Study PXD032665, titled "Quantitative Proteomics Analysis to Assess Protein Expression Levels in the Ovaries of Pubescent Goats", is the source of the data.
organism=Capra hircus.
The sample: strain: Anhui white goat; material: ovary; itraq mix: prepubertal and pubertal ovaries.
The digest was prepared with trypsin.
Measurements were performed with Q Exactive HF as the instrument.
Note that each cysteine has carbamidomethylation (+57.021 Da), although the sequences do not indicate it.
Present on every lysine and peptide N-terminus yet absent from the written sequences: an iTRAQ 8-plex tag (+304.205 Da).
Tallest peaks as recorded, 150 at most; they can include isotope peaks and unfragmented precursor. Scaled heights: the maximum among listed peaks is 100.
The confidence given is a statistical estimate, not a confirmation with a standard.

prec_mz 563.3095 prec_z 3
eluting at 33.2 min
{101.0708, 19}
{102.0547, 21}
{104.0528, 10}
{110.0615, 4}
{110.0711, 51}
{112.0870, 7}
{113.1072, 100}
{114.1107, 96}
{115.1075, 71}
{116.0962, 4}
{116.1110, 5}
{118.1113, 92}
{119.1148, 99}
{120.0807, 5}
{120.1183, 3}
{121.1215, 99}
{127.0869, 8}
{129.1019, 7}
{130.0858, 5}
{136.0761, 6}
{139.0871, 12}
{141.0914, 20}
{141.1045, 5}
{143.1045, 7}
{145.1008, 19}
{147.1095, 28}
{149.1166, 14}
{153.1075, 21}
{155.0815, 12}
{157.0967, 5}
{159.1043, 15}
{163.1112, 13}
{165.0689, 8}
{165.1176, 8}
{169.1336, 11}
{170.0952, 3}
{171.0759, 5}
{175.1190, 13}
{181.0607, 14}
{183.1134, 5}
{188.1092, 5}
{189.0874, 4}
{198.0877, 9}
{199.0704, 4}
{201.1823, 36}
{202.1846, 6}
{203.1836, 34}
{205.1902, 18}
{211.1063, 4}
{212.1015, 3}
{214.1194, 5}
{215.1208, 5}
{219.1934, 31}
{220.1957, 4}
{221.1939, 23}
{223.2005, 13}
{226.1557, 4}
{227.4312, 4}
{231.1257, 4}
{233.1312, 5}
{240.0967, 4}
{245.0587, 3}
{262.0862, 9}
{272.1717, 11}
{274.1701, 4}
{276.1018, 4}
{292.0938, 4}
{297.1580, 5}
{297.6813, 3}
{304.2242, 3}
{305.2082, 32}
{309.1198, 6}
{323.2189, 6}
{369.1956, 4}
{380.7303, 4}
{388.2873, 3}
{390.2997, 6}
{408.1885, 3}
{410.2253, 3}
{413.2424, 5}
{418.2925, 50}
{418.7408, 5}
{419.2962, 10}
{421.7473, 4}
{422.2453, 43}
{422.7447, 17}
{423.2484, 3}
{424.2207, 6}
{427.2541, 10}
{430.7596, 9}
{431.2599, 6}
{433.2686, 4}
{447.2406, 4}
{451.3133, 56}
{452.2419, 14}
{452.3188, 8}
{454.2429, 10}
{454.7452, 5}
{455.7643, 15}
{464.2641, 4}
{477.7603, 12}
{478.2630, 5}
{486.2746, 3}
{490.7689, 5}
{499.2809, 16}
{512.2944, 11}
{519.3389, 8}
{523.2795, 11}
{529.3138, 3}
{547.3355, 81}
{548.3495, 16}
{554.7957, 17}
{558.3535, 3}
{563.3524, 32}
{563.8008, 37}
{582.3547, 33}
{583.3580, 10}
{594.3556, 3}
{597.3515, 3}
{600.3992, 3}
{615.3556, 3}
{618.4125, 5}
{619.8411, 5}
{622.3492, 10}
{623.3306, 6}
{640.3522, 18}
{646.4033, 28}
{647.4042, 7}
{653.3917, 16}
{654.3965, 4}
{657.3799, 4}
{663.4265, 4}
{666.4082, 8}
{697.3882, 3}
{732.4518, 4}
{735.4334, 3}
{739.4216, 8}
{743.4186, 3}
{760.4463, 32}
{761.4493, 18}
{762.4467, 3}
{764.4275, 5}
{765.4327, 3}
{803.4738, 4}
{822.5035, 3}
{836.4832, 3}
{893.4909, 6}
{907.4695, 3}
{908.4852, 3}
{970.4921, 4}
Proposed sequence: LEVNM(+15.99)QAMK [0.90]
Modified residues: oxidation on M5
Calculated mass: 1686.9258 Da
Share of listed intensity explained: 49%
Cleavages seen: 7 of 8
Explained peaks: 113.1072 -> reporter, 121.1215 -> reporter, 119.1148 -> reporter, 114.1107 -> reporter, 118.1113 -> reporter, 547.3355 -> b2, 115.1075 -> reporter, 451.3133 -> y1, 418.2925 -> b1, 582.3547 -> y2, 760.4463 -> b4, 305.2082 -> cleaved tag, 646.4033 -> b3, 102.0547 -> immonium E, 101.0708 -> immonium Q, 761.4493 -> b4 M+1, 653.3917 -> y3, 104.0528 -> immonium M, 419.2962 -> b1 M+1, 583.3580 -> y2 M+1, 452.3188 -> y1 M+1, 519.3389 -> a2, 647.4042 -> b3 M+1, 390.2997 -> a1, 618.4125 -> a3, 116.1110 -> reporter, 764.4275 -> y4-NH3, 654.3965 -> y3 M+1, 732.4518 -> a4, 120.1183 -> reporter, 765.4327 -> y4-NH3 M+1, 762.4467 -> b4 M+2, 743.4186 -> b4-NH3